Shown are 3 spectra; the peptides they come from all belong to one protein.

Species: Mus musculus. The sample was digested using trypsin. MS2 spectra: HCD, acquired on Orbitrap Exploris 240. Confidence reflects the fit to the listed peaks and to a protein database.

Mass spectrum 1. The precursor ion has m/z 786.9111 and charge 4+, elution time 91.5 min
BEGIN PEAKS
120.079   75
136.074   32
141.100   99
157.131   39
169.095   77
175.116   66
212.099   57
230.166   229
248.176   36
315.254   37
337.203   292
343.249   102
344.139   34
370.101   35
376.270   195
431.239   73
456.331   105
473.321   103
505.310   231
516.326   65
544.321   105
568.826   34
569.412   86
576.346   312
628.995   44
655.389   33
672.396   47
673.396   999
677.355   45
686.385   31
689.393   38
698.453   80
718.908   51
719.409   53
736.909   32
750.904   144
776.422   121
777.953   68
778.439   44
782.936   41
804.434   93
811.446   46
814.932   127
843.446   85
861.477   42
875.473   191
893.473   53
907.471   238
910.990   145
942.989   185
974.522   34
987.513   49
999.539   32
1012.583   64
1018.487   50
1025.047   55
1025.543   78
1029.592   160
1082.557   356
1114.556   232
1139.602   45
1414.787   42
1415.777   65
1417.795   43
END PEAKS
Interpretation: [+229.1629]-LLIEM[+15.9949]EQRLEQGQAIDDLMPAQ[+0.9840]K[+229.1629]
Confidence: firm
Fragment assignments: int(PA-CO) 141.100, int(PA) 169.095, cleaved tag 230.166, a1 315.254, y4(2+) 337.203, b1 343.249, int(IDD) 344.139, y1 376.270, b2 456.331, y2 505.310, b3 569.412, y3 576.346, y4-H2O 655.389, y4 673.396, b9(2+) 686.385, b4 698.453, b10(2+) 750.904, y5 804.434, b11(2+) 814.932, b12(2+) 843.446, b13(2+) 907.471, b14(2+) 942.989, b6 974.522, b15(2+) 999.539, b17(2+) 1114.556

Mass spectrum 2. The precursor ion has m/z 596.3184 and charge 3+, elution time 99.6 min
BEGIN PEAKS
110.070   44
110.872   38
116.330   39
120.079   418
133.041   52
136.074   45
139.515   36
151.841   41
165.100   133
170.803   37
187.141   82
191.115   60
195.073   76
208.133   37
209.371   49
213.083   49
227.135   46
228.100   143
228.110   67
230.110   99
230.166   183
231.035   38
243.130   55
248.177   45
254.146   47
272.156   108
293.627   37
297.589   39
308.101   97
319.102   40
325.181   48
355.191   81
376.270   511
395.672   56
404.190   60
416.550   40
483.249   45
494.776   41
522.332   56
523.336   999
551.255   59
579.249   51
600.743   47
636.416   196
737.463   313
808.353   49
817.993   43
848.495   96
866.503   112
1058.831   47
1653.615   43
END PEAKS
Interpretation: FC[+57.0215]TGLTQIETLFK[+229.1629]
Confidence: firm
Fragment assignments: imm. F 120.079, imm. C(cam) 133.041, int(TQ) 230.110, cleaved tag 230.166, int(IE) 243.130, int(TGL-H2O) 254.146, int(TGL) 272.156, b2 308.101, int(C[+57.0215]TG) 319.102, y1 376.270, y2 523.336, a5 551.255, b5 579.249, y3 636.416, y4 737.463, b7 808.353, y5-H2O 848.495, y5 866.503

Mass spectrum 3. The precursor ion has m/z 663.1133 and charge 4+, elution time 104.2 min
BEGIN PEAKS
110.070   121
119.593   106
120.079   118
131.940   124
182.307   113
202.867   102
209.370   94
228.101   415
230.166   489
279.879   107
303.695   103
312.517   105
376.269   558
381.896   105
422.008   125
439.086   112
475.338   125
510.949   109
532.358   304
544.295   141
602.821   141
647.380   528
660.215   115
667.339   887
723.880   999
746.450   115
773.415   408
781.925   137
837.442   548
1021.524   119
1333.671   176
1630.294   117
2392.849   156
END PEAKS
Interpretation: [+229.1629]-ADRLGFSEVELVQMVVDGVK[+229.1629]
Confidence: firm
Fragment assignments: imm. F 120.079, cleaved tag 230.166, y1 376.269, y2 475.338, y3 532.358, y8-NH3(2+) 544.295, b9(2+) 602.821, y4 647.380, b10(2+) 667.339, b11(2+) 723.880, y5 746.450, b12(2+) 773.415, b13(2+) 837.442, b10 1333.671

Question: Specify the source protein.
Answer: Creatine kinase B-type (Ckb, Q04447).

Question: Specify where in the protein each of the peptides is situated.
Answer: FCTGLTQIETLFK (253-265), ADRLGFSEVELVQMVVDGVK (339-358), LLIEMEQRLEQGQAIDDLMPAQK (359-381).

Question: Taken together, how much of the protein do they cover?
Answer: The peptides include 56 of the 381 residues of the protein (15%).